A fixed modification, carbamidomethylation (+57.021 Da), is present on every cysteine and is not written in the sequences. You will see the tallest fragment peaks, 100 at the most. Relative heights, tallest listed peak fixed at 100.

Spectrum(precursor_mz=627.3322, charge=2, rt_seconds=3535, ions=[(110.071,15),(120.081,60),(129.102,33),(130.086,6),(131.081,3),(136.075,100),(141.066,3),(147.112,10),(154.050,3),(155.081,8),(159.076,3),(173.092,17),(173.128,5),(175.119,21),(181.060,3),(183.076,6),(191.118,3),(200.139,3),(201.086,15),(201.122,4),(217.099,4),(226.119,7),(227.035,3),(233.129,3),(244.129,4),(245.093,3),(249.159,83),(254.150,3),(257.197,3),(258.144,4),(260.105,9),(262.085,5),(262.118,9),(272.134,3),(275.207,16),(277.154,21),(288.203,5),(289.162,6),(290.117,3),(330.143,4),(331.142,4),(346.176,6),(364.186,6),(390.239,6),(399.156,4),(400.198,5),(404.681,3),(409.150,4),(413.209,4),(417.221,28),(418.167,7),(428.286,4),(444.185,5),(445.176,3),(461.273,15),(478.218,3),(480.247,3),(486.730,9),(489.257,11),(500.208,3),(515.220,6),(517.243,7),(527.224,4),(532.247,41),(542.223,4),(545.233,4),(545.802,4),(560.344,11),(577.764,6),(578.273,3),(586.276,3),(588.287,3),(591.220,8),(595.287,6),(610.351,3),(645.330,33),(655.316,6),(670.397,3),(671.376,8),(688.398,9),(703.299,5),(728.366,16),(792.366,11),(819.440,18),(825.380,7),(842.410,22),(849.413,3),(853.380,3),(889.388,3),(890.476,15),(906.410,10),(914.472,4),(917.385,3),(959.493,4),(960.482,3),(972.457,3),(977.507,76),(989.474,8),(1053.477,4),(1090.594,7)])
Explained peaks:
y1 147.112
y2 275.207
y3 390.239
y4 461.273
y5 560.344
y6 688.398
y7 819.440
y8 890.476
y9 977.507
y9(2+) 489.257
y10 1090.594
y10(2+) 545.802
b2 277.154
b3 364.186
y1-H2O 129.102
y1-NH3 130.086
y2-H2O 257.197
y6-H2O 670.397
y6-NH3 671.376
y9-H2O 959.493
y9-NH3 960.482
y9-H2O(2+) 480.247
b3-H2O 346.176
a2 249.159
SA-CO internal 131.081
SA-H2O internal 141.066
SA internal 159.076
LS-CO internal 173.128
LS internal 201.122
DK internal 244.129
MQ internal 260.105
SAM internal 290.117
AMQ internal 331.142
immonium Y 136.075
Proposed sequence: YLSAMQVADKK (0.99)
Mods: none | Formula: C55H92N14O17S | Precursor error: +1.0 ppm | Cleavages seen: 10 of 10 | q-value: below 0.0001 | From protein: Beta-catenin-like protein 1 (Ctnnbl1, Q9CWL8) | Protein positions: 448-458 | Taxon: Mus musculus | Observed mass: 1252.650 Da | Order not shown by the fragments: none
Probable second peptide in the scan: EAFNM(+15.99)IDQNR, charge 2, m/z 627.28; its peaks: y1 175.119, b2 201.086, y2 289.162, y3 417.221, y4 532.247, y5 645.330, y6 792.366, y7 906.410, y8 1053.477

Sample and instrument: The biological material was derived from Mus musculus. Digested with trypsin. The fragmentation method was HCD, and the measurements were made on Orbitrap Exploris 480.